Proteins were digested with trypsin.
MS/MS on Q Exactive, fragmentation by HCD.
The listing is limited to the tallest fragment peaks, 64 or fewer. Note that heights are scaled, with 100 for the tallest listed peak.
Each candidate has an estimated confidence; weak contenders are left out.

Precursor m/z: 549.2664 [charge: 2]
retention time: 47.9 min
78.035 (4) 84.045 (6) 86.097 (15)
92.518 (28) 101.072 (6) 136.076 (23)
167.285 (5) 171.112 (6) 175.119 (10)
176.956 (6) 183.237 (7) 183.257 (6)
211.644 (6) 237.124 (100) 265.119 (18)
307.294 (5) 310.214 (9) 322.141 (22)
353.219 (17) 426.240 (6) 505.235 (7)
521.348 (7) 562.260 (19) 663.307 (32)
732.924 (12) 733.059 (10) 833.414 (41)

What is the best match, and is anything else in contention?
TYGLTGSQDR, near certain, 99%

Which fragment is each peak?
84.045: imm Q-NH3 | 86.097: imm L/I | 101.072: imm Q | 136.076: imm Y | 171.112: int GL | 175.119: y1 | 237.124: a2 | 265.119: b2 | 322.141: b3 | 505.235: y4 | 562.260: y5 | 663.307: y6 | 833.414: y8